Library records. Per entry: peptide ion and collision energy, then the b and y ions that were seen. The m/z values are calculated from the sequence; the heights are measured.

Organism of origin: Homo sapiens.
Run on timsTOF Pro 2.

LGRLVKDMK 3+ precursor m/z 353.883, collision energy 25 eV
278.153 76 y2
327.214 85 b3
367.217 53 y6++
391.748 100 b7++
393.180 99 y3
440.298 32 b4
473.779 84 y8++
521.275 67 y4
539.366 68 b5
667.461 58 b6
782.488 53 b7

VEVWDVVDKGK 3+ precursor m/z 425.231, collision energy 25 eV
229.118 79 b2
447.256 47 y4
514.266 11 b4
523.287 39 y9++
546.325 52 y5
629.293 36 b5
645.393 100 y6
760.420 74 y7
946.499 35 y8

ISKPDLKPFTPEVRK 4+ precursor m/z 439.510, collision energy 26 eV
314.692 100 y5++
402.282 80 y3
487.277 74 y8++
531.325 48 y4
541.298 77 b5
551.324 38 y9++
607.866 72 y10++
628.378 90 y5
713.906 78 y12++
729.425 34 y6
782.477 45 b7
876.494 21 y7
879.530 40 b8
973.547 38 y8

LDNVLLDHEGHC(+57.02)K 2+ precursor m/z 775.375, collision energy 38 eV
307.143 44 y2
343.161 49 b3
442.230 52 b4
444.202 21 y3
501.224 42 y4
555.314 82 b5
668.398 32 b6
767.325 37 y6
783.425 46 b7
882.352 74 y7
920.484 27 b8
995.436 100 y8
1049.526 17 b9
1108.520 20 y9
1207.589 19 y10
1243.607 26 b11
1436.659 25 y12

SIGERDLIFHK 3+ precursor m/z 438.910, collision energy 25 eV
284.172 22 y2
431.240 9 y3
529.293 19 y8++
543.289 20 b5
557.804 100 y9++
614.346 24 y10++
657.408 24 y5
658.315 11 b6
771.400 13 b7
772.435 21 y6
1031.552 17 b9

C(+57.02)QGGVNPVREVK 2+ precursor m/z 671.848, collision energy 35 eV
289.096 78 b2
346.118 63 b3
502.208 44 b5
531.325 41 y4
727.446 62 y6
841.489 54 y7
940.557 49 y8
997.579 100 y9
1054.600 42 y10
1097.516 34 b10
1196.584 44 b11

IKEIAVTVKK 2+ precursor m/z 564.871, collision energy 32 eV
242.186 11 b2
275.208 22 y2
371.229 24 b3
374.276 10 y3
475.324 16 y4
484.313 24 b4
555.350 8 b5
574.392 19 y5
645.429 22 y6
654.419 8 b6
755.466 9 b7
758.513 54 y7
854.535 3 b8
887.556 100 y8
982.630 7 b9
1015.651 21 y9